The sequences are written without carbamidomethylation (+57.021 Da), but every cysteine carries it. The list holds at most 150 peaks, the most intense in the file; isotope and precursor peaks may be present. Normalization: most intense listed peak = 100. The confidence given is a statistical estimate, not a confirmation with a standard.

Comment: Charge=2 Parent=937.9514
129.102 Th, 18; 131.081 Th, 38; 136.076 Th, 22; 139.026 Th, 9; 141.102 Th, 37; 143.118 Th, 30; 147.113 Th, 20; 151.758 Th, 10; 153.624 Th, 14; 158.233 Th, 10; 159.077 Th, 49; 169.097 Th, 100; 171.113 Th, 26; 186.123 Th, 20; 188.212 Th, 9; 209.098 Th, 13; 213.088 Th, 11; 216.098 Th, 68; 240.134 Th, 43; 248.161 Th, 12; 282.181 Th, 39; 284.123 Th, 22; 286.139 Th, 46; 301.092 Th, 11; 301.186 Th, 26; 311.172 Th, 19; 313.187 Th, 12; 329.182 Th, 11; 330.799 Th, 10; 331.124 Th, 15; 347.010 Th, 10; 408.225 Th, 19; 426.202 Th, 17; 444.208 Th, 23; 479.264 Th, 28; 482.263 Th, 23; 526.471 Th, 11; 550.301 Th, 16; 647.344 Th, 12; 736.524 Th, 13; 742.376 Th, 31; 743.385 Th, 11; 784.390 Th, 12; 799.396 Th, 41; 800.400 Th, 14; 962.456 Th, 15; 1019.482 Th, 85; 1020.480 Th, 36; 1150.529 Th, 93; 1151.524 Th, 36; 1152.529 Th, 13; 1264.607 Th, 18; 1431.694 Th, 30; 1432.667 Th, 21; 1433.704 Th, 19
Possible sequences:
1) SAGLDPAIMGYGPYYATK	99%
Modifications: none | Calculated mass: 1873.8920 Da | Precursor error: -2.0 ppm | Cleavages seen: 12 of 17 | Observed mass: 1873.888 Da | Peptide ends: one end was not made by the enzyme
Matched peaks:
mz,ion
147.113,y1
248.161,y2
482.263,y4
742.376,y6
799.396,y7
962.456,y8
1019.482,y9
1150.529,y10
1431.694,y13
159.077,b2
216.098,b3
329.182,b4
444.208,b5
129.102,y1-H2O
301.186,y3-H2O
311.172,b4-H2O
426.202,b5-H2O
131.081,a2
141.102,internal-PA-CO
143.118,internal-GL-CO
169.097,internal-PA
171.113,internal-GL
213.088,internal-DP
282.181,internal-PAI
284.123,internal-DPA
286.139,internal-GLD
136.076,Imm-Y
743.385,y6 iso1
800.400,y7 iso1
1020.480,y9 iso1
1151.524,y10 iso1
1152.529,y10 iso2

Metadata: Recorded for this sample: organism: Clostridium kluyveri-dominated enrichment culture; material: cell pellet; medium: mineral medium. Proteins were subjected to digestion with trypsin. Instrument used: Q Exactive. Fragmentation used: HCD.